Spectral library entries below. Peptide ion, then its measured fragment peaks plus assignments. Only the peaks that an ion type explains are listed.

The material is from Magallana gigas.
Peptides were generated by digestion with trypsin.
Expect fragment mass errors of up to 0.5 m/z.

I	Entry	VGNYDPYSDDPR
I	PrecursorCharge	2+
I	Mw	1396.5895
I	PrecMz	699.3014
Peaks
1126.41  100 = b10
272.27  57 = y2
849.39  56 = y7
549.22  26 = b5
690.51  26 = prec-H2O++
964.42  24 = y8
850.42  18 = y7 isotope
965.39  8 = y8 isotope
406.32  7 = a4
532.16  5 = b5-NH3
589.32  5 = y5
550.25  5 = b5 isotope
434.25  4 = b4
1011.42  4 = b9
572.21  4 = y5-NH3
//
Assignment confidence: near certain, 99%